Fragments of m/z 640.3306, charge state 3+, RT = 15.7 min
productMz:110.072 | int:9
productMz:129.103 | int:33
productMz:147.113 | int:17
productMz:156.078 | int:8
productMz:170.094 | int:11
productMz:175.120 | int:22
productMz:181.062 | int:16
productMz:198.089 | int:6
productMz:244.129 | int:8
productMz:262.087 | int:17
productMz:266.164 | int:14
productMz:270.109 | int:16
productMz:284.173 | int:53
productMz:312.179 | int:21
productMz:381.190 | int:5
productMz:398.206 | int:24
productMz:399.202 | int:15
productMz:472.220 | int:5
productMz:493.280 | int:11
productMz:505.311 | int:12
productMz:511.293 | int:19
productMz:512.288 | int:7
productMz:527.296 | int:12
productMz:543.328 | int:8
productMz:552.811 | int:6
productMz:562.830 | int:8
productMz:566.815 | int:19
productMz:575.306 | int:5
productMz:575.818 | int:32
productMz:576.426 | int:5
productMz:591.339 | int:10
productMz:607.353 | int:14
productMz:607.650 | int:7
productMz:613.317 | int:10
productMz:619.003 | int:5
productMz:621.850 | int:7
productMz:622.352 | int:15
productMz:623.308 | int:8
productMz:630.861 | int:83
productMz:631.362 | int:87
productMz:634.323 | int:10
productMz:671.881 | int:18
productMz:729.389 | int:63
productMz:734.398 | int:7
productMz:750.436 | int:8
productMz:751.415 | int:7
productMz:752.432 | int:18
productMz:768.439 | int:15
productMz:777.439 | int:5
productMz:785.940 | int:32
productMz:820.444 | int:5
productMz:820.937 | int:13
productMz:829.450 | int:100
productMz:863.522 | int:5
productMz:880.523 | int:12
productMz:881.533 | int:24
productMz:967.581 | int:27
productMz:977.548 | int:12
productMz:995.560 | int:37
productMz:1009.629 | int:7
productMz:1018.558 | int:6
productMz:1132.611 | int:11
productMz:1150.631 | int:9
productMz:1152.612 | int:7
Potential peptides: {"NM(ox)SIDEQALEVDRVKR": 0.90}
Modifications: oxidation on M2
Theoretical neutral mass: 1917.9578 Da
Mass error: +6.3 ppm
Organism: Acididesulfobacillus acetoxydans
Ions assigned: 175.120 = y1 | 198.089 = b2-CH4SO | 262.087 = b2 | 398.206 = b4-CH4SO | 543.328 = y9 2+ | 607.353 = y10 2+ | 634.323 = precursor-H2O 3+ | 671.881 = y11 2+ | 729.389 = y12 2+ | 785.940 = y13 2+ | 820.444 = y14-H2O 2+ | 820.937 = y14-NH3 2+ | 829.450 = y14 2+

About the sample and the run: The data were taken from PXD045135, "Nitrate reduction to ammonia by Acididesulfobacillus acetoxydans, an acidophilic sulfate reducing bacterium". Sample from Acididesulfobacillus acetoxydans. Sample details: strain: DSM 29876; material: cells; medium: anoxic basal medium with glycerol and yeast extract; time: mid-exponential phase; treatment: sulfate as electron acceptor (20 mM sulfate). The digesting enzyme was trypsin. Mass spectrometer: Orbitrap Exploris 480. Fragmentation method: HCD.